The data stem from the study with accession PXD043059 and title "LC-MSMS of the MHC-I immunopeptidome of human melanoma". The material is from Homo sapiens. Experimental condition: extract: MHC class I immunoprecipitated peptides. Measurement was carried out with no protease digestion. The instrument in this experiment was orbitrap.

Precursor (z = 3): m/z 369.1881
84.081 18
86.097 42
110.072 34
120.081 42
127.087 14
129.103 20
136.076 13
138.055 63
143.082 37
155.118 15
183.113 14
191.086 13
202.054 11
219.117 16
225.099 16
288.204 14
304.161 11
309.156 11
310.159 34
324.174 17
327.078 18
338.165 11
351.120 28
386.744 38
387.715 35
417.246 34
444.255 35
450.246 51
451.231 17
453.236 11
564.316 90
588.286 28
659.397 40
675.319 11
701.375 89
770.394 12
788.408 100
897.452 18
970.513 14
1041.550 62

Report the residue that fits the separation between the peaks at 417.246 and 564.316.
A residue mass of 147.068, that of phenylalanine (F), matches the observed gap of 147.070.

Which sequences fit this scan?
AM[Oxidation]VSHFERL, 0.99

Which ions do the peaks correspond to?
288.204 (y2) | 417.246 (y3) | 564.316 (y4) | 701.375 (y5) | 788.408 (y6) | 770.394 (y6-H2O) | 970.513 (y8-CH4SO) | 191.086 (a2) | 86.097 (imm L/I) | 110.072 (imm H) | 120.081 (imm F)

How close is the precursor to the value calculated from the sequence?
The error is +3.5 ppm relative to the theoretical m/z of 369.1868.

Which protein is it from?
mRNA (2'-O-methyladenosine-N(6)-)-methyltransferase (PCIF1, Q9H4Z3), residues 563 to 571.